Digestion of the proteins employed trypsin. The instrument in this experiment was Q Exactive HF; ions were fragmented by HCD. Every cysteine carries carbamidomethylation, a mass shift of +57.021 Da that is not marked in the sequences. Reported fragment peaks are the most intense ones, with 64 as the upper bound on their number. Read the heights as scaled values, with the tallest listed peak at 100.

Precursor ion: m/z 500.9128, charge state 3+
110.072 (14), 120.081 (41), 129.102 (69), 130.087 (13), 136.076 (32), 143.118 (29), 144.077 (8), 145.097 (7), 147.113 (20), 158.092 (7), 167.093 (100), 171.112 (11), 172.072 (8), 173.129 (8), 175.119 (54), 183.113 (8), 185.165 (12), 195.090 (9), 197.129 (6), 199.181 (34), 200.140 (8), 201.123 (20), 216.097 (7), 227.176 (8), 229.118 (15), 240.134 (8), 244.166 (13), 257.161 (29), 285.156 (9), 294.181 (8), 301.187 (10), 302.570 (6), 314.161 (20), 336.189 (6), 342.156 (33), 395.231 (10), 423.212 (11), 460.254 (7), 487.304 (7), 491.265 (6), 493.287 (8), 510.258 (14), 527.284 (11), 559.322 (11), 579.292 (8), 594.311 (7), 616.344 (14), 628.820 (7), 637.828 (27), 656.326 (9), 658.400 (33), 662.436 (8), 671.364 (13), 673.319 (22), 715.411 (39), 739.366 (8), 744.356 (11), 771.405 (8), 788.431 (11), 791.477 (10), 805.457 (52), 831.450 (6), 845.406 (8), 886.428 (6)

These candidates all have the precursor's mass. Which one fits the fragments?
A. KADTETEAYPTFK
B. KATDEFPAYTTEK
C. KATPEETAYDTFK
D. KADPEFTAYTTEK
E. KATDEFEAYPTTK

C
b and y ions matched in the spectrum: 4 for A, 3 for B, 11 for C, 2 for D and 3 for E.

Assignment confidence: high
Ion assignments: 147.113 [y1 +K] | 294.181 [y2 +F] | 395.231 [y3 +T] | 510.258 [y4 +D] | 673.319 [y5 +Y] | 744.356 [y6 +A] | 845.406 [y7 +T] | 200.140 [b2 +KA] | 301.187 [b3 +T] | 527.284 [b5 +PE] | 656.326 [b6 +E] | 129.102 [y1-H2O] | 130.087 [y1-NH3] | 183.113 [b2-NH3] | 739.366 [b7-H2O] | 120.081 [Imm-F] | 136.076 [Imm-Y]